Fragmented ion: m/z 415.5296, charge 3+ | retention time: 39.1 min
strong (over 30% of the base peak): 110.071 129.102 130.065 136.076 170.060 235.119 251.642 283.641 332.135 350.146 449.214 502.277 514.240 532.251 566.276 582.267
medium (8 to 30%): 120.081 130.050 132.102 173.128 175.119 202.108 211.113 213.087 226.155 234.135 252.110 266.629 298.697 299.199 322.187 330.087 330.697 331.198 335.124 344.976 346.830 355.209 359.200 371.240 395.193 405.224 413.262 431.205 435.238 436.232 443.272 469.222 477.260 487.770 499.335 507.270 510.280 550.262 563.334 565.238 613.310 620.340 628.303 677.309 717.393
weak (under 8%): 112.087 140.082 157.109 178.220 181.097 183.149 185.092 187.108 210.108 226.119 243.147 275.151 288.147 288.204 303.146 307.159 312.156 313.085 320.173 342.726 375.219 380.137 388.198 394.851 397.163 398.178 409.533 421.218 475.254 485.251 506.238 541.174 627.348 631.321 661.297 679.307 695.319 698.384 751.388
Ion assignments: {"y2 +RF": 322.19, "y3 +M(ox)": 469.22, "y4 +P": 566.28, "y4 2+": 283.64, "y5 +E": 695.32, "b2 +HP": 235.12, "b3 +D": 350.15, "b4 +V": 449.21, "b5 +T": 550.26, "b6 +E": 679.31, "y3-CH4SO": 405.22, "y4-CH4SO": 502.28, "y4-CH4SO 2+": 251.64, "y5-CH4SO": 631.32, "y5-H2O": 677.31, "b3-H2O": 332.14, "b4-H2O": 431.21, "b5-H2O": 532.25, "b5-H2O 2+": 266.63, "b6-H2O": 661.30, "a4": 421.22, "internal PDV": 312.16, "immonium H": 110.07, "immonium R-NH3": 112.09, "immonium F": 120.08}
Candidate peptides:
1) HPDVTEPM(ox)RF | secure, 99%
Mods: oxidation on M8 | Formula: C54H81N15O17S | Error: +1.1 ppm | Bond coverage: 7 of 9 | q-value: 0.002 | Source protein: Ral GTPase-activating protein subunit alpha-2 (RALGAPA2, Q2PPJ7) | Protein positions: 702-711 | Protein's organism: Homo sapiens | Neutral mass: 1243.567 Da

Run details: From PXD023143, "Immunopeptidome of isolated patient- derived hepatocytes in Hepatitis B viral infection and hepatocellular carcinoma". The sample derives from Homo sapiens. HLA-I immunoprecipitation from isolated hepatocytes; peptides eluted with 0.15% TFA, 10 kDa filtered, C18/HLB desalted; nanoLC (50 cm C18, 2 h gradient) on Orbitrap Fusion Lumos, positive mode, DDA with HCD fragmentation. No protease was used to prepare these peptides. The instrument in this experiment was Orbitrap Fusion Lumos; ions were fragmented by HCD.